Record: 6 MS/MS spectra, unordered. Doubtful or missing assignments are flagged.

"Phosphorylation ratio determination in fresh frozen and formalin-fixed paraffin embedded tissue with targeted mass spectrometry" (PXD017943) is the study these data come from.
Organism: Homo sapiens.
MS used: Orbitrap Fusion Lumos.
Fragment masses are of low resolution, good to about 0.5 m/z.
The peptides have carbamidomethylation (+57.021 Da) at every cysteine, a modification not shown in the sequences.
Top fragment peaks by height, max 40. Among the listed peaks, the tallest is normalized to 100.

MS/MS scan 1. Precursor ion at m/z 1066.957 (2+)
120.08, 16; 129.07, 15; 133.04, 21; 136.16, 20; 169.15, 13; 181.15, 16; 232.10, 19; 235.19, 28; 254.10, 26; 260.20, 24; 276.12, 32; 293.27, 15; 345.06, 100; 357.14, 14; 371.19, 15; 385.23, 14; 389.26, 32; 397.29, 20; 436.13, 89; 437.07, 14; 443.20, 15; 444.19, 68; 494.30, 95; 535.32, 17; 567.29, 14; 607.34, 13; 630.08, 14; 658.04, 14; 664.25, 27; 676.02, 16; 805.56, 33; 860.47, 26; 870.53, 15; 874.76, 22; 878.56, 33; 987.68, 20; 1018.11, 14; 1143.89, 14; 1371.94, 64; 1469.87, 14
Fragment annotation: 260.20 -> y2 +QL; 397.29 -> y3 +H; 494.30 -> y4 +P; 607.34 -> y5 +L; 805.56 -> y7 +PT; 1469.87 -> y13; 276.12 -> b2 +DC; 436.13 -> b3 +C; 535.32 -> b4 +V; 664.25 -> b5 +E; 987.68 -> y9-H3PO4; 1018.11 -> precursor-H3PO4++; 437.07 -> b3 isotope
Peptide call: DCCVEPGTELS(ph)PTLPHQL
Est. probability: 0.95
Modifications: phosphorylation on S11
Protein's organism: Homo sapiens
Neutral mass: 2131.899 Da

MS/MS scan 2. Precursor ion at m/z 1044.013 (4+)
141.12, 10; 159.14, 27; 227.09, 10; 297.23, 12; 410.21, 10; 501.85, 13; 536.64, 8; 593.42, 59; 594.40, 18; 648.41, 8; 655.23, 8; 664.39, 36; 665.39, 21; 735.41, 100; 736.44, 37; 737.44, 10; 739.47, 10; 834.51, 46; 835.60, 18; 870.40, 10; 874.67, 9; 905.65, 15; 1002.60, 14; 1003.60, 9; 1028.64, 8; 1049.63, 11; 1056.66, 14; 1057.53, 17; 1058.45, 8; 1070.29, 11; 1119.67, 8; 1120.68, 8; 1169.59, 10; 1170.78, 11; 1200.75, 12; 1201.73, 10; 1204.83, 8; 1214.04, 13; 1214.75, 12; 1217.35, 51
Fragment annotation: no assignments
Peptide call: unknown
Neutral mass: 4172.023 Da

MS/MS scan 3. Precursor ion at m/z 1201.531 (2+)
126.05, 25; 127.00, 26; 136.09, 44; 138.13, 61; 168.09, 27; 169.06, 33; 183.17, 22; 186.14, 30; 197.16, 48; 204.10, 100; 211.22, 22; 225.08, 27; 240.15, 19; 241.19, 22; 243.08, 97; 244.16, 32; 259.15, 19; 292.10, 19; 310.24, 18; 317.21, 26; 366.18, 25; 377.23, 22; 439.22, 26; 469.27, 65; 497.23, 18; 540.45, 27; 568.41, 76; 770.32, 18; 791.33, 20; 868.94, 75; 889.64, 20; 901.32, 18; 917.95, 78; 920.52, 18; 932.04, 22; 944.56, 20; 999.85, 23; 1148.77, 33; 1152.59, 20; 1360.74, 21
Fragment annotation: 204.10 -> y2 +GK; 317.21 -> y3 +L; 791.33 -> y7; 920.52 -> y8 +E; 1360.74 -> y12; 917.95 -> y16++; 197.16 -> b2 +VP; 310.24 -> b3 +L; 439.22 -> b4 +E; 568.41 -> b5 +E; 186.14 -> y2-H2O; 868.94 -> y16-H3PO4++; 292.10 -> b3-H2O; 944.56 -> b9-H3PO4; 169.06 -> a2; 540.45 -> a5; 1152.59 -> precursor-H3PO4++
Peptide call: VPLEEPPLS(ph)PDVEEEDDDLGK
Est. probability: 0.99
Modifications: phosphorylation on S9
Protein's organism: Homo sapiens
Neutral mass: 2401.047 Da

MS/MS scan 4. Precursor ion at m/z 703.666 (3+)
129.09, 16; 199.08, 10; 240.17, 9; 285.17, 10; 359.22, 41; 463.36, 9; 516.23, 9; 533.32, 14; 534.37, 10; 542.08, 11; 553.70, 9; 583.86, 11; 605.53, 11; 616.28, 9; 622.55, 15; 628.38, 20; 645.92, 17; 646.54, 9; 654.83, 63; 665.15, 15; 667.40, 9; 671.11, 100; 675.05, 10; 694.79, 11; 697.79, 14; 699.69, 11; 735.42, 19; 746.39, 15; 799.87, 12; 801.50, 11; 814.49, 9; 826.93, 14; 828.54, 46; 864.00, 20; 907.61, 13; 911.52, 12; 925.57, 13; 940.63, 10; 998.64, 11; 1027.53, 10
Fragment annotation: 359.22 -> y3 +PSR; 828.54 -> y7; 925.57 -> y8 +P; 463.36 -> y8++; 735.42 -> y13++; 799.87 -> y14++ +E; 864.00 -> y16++ +AG; 605.53 -> y17+++ +S; 129.09 -> b2 +GA; 645.92 -> b19+++; 285.17 -> b4-H3PO4; 826.93 -> b17-H3PO4++; 907.61 -> y17++ or y8-H2O; 671.11 -> precursor-H3PO4+++
Peptide call: GAS(ph)SAGEASEKEPLKLDPSR
Est. probability: 0.55
Close rivals: GASS(ph)AGEASEKEPLKLDPSR (prob. 0.45)
Protein's organism: Homo sapiens
Neutral mass: 2107.976 Da

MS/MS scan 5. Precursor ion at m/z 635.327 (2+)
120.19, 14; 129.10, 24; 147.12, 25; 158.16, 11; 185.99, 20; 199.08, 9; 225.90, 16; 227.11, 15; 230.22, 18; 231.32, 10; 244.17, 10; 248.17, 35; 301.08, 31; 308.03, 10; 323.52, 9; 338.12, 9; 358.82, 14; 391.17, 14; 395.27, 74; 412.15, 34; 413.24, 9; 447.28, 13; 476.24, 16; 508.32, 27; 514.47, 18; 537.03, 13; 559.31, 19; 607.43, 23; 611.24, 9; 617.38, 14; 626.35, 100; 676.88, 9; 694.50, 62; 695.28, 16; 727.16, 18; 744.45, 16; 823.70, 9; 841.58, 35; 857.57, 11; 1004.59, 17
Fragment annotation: 147.12 -> y1 +K; 248.17 -> y2 +T; 727.16 -> y6; 244.17 -> b2 +KD; 129.10 -> y1-H2O; 230.22 -> y2-H2O; 611.24 -> y5-NH3; 841.58 -> y8-H3PO4; 412.15 -> b4-H2O; 1004.59 -> b9-H2O; 626.35 -> precursor-H2O++
Peptide call: KDSVIVS(ph)VNTK
Est. probability: 0.75
Close rivals: KDS(ph)VIVSVNTK (prob. 0.10); KDSVIVSVNT(ph)K (prob. 0.10)
Neutral mass: 1268.639 Da

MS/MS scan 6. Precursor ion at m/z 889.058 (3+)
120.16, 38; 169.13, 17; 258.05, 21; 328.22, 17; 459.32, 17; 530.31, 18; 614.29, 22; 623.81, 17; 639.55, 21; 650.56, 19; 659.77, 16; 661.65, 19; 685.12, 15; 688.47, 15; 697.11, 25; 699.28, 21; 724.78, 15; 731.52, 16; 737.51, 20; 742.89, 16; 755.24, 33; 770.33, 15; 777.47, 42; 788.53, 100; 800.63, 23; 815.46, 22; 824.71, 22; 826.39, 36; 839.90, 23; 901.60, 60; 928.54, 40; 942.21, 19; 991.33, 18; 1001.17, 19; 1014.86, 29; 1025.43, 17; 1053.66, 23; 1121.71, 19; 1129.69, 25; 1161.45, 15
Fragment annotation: no assignments
Peptide call: no reliable match
Neutral mass: 2664.152 Da